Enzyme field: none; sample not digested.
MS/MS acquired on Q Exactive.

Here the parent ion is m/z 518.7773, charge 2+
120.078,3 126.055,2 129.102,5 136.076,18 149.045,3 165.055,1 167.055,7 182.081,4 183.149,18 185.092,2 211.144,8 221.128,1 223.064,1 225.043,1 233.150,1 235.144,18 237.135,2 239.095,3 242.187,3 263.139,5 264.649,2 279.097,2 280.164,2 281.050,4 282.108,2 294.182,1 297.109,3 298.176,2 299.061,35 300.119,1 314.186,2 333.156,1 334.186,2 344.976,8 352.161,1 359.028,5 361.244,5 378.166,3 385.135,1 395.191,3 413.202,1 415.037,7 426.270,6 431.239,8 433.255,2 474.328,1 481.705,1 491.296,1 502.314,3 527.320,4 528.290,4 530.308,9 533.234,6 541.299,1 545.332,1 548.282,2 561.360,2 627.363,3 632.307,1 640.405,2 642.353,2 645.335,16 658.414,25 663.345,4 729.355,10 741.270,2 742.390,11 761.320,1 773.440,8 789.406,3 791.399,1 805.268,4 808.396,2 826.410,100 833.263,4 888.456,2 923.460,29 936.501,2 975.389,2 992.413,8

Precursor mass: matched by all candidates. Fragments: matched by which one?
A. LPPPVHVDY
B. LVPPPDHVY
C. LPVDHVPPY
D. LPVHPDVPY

A
A count of matched b and y ions gives 8 for A, 3 for B, 4 for C and 4 for D.

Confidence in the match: almost certain, 99%
Matched peaks: 136.076 (imm(Y)) | 182.081 (y1) | 183.149 (a2) | 211.144 (b2) | 237.135 (VH internal) | 279.097 (y2-H2O) | 294.182 (PPV internal) | 297.109 (y2) | 334.186 (PVH internal) | 352.161 (HVD internal) | 378.166 (y3-H2O) | 431.239 (PPVH internal) | 433.255 (PVHV internal) | 528.290 (PPPVH internal) | 530.308 (PPVHV internal) | 533.234 (y4) | 548.282 (PVHVD internal) | 627.363 (PPPVHV internal) | 632.307 (y5) | 645.335 (PPVHVD internal) | 729.355 (y6) | 808.396 (y7-H2O) | 826.410 (y7) | 923.460 (y8)